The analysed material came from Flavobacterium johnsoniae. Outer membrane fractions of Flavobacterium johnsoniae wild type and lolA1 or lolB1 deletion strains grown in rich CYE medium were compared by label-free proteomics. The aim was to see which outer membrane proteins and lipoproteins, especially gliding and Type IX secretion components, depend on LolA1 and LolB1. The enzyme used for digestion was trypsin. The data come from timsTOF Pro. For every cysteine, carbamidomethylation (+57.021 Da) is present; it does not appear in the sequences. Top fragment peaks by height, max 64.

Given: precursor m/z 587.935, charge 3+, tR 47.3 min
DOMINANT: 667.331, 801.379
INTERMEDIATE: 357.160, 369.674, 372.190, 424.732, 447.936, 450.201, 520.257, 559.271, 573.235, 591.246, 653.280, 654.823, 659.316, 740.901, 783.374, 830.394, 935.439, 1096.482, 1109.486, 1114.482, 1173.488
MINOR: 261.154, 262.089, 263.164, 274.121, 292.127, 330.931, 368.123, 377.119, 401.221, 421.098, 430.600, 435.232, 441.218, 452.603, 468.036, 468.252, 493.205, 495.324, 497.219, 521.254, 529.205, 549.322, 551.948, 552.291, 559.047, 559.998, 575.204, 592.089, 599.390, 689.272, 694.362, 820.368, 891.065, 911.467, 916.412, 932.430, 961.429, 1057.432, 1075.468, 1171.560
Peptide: LTCSEPLMYFMQNK (90%)
Calculated monoisotopic mass: 1760.7936 Da
Explained intensity: 42%
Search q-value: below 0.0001
Observed mass: 1760.783 Da
Labelled peaks: y2 at 261.154, b3-H2O at 357.160, y3-NH3 at 372.190, y4 at 520.257, b5-H2O at 573.235, b5 at 591.246, y5 at 667.331, b7-H2O at 783.374, b7 at 801.379, y6 at 830.394, b8 at 932.430, y7 at 961.429, y9 at 1171.560